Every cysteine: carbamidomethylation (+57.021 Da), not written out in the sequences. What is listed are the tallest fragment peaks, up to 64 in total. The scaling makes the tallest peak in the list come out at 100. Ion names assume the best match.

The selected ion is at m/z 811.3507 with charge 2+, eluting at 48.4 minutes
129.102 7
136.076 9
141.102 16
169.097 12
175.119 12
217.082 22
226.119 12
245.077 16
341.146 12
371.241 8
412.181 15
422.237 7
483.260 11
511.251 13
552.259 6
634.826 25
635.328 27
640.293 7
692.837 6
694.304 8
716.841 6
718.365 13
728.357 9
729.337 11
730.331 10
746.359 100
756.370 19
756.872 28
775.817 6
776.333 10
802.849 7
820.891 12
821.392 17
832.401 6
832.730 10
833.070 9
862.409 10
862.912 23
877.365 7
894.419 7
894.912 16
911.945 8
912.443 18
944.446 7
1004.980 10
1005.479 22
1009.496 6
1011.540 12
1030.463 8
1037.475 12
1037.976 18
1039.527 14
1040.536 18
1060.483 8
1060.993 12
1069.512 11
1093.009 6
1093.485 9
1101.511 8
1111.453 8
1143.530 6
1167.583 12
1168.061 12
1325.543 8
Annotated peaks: y9 = 1111.453, y11 +DV = 1325.543, y13^2 +PQ = 775.817, b2 +AP = 169.097, b4 +QD = 412.181, b5 +V = 511.251, b6 +E = 640.293, b9 +M(+15.99)KD = 1030.463, b10 +L = 1143.530, b12^2 +ED = 694.304, y2-H2O = 217.082, a2 = 141.102, a5 = 483.260, precursor-NH3^2 = 802.849
Possible sequences:
* APQDVEM(+15.99)KDLEDES [99%]
Modified residues: oxidation on M7
Chemical formula: C65H104N16O30S
Monoisotopic mass: 1620.6825 Da
Intensity explained: 17%
Protein match: Uncharacterized protein C11orf98 (C11orf98, E9PRG8)
Protein's organism: Homo sapiens
Order not shown by the fragments: M7-D9, E11-D12, E13-S14

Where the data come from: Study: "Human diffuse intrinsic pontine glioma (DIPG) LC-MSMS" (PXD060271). The sample material stems from Homo sapiens. Recorded for this sample: material: cells; extract: anti-Flag immunoprecipitation. The digest was prepared with trypsin. Instrument and fragmentation method: Q Exactive HF, HCD.